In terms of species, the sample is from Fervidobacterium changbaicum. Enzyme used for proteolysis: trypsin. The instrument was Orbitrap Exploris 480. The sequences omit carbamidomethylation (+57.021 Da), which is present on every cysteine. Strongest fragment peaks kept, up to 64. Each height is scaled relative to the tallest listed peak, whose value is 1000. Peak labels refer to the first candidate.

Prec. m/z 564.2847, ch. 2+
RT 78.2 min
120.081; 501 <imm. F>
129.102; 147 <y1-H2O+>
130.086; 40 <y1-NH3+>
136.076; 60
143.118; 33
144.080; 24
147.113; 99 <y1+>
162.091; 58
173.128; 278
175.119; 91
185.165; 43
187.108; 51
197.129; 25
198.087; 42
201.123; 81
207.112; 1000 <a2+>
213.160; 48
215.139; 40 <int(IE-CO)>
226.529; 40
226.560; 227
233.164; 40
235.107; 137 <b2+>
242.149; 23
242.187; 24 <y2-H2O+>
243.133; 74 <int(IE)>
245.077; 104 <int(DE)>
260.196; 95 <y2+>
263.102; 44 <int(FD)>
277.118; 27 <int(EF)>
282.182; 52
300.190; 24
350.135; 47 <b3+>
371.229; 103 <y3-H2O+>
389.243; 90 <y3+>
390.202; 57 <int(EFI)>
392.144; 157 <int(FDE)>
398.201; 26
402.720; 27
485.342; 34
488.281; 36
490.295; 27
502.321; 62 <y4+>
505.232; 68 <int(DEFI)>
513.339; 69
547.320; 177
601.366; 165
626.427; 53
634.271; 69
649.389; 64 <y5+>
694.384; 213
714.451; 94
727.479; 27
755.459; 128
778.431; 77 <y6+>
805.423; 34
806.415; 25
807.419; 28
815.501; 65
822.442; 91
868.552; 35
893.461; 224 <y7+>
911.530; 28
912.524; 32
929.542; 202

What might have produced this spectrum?
SFDEFIEIK [99%]